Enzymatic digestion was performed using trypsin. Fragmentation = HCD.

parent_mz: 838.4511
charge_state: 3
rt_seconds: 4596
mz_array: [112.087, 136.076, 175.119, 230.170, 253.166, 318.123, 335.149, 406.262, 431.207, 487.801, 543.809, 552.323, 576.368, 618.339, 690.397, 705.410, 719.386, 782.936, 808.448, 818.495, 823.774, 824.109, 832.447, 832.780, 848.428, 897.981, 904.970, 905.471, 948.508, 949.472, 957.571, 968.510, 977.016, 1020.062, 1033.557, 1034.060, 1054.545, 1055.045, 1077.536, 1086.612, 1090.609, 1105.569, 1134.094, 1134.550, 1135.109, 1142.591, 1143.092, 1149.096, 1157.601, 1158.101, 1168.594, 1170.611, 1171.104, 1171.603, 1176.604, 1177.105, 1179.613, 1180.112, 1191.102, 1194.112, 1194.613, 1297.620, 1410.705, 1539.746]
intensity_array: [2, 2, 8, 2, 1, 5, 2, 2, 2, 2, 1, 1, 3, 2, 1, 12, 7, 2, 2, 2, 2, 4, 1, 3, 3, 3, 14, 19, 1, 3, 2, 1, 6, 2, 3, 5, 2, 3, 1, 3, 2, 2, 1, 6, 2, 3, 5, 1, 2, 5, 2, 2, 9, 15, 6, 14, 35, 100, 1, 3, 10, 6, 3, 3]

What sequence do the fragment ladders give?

Precursor m/z 838.4511 at 3+ works out to 2512.331 Da neutral mass.

From the C-terminus, the y series, with water plus one proton (19.018) as its origin:
y1 175.119: +156.101 = R
y2 335.149: +160.030 = C(+57.02)
y(n) 618.339: +283.190 = an unread stretch
y(n) 719.386: +101.047 = T
y(n) 848.428: +129.042 = E
y(n) 949.472: +101.044 = T
y(n) 1077.536: +128.064 = Q
y(n) 1134.550: +57.014 = G
y(n) 1297.620: +163.070 = Y
y(n) 1410.705: +113.085 = L/I
y(n) 1539.746: +129.041 = E
How far from the last y ion to MH+? 973.59 = an unread stretch

b series, read from the N-terminus, beginning at a proton (1.007):
b1 406.262: +405.255 = T with the terminal +304.21
b3 576.368: +170.106 = a gap (could be A + V, or G + L/I, in either order)
b4 705.410: +129.042 = E
b5 818.495: +113.085 = L/I

Across the two ladders, b 818.495 to the complement of y 1539.746: 156.11 = R

These steps get as far as (tmtpro)-T<gap 170.106>ELRELYGQTET<gap 283.190>C(cam)R, leaving the gaps open. L stands for leucine or isoleucine, which have the same mass.

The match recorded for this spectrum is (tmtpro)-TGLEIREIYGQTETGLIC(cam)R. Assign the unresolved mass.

GL accounts for the 170.106 gap (calc. 170.106).
GLI accounts for the 283.190 gap (calc. 283.190).
Total: 2512.328 Da calculated, 2512.331 Da from the precursor.

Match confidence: confident, 99%
Annotated peaks:
| m/z | ion |
|---|---|
| 905.471 | y(15)^2 M+1 |
| 904.970 | y(15)^2 |
| 705.410 | b(4) |
| 175.119 | y(1) |
| 719.386 | y(6) |
| 977.016 | b(15)^2 |
| 1134.550 | y(10) |
| 1297.620 | y(11) |
| 1034.060 | b(16)^2 M+1 |
| 318.123 | y(2)-17 |
| 1055.045 | y(18)^2 M+1 |
| 949.472 | y(8) |
| 1033.557 | b(16)^2 |
| 1086.612 | b(7)-17 |
| 1410.705 | y(12) |
| 832.780 | prec-17^3 |
| 576.368 | b(3) |
| 848.428 | y(7) |
| 1539.746 | y(13) |
| 897.981 | b(13)^2 |
| 618.339 | y(5) |
| 782.936 | b(11)^2 |
| 1054.545 | y(18)^2 |
| 818.495 | b(5) |
| 136.076 | imm Y |
| 335.149 | y(2) |
| 487.801 | b(6)^2 |
| 957.571 | b(6)-17 |
| 112.087 | imm R-17 |
| 406.262 | b(1) |
| 431.207 | y(3)-17 |
| 552.323 | b(7)^2 |
| 948.508 | b(14)^2 |
| 690.397 | b(9)^2 |
| 1077.536 | y(9) |
| 832.447 | prec-18^3 |
| 543.809 | b(7)-17^2 |
| 968.510 | b(15)-17^2 |